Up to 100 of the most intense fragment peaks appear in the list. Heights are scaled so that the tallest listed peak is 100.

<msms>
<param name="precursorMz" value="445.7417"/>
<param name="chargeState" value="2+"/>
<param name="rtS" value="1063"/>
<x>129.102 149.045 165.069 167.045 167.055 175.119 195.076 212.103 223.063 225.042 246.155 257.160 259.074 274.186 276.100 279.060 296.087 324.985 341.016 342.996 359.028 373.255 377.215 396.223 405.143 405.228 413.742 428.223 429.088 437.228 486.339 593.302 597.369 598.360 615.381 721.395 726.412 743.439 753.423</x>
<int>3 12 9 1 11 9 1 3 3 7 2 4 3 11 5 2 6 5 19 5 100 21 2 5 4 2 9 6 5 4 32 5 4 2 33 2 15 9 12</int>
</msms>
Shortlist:
#1 M(+15.99)QEIVVR (high)
Mods: oxidation on M1; Formula: C37H67N11O12S; Calculated monoisotopic mass: 889.4691 Da; Protein's organism: Spironucleus salmonicida; Residues whose order the peaks leave open: none
Assignments: y5 = 615.381, y4 = 486.339, y3 = 373.255, y6-17 = 726.412, y2 = 274.186, y1 = 175.119, y6 = 743.439, prec-64^2+ = 413.742, b2 = 276.100, y2-17 = 257.160, b3 = 405.143, prec-17^2+ = 437.228, y5-18 = 597.369, b2-64 = 212.103, b2-17 = 259.074, y5-17 = 598.360

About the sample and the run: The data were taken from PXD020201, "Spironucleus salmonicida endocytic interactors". Origin (species): Spironucleus salmonicida. Sample conditions: extract: native anti-HA co-immunoprecipitation eluate. Enzyme used for proteolysis: trypsin. Which instrument? Orbitrap Fusion Lumos.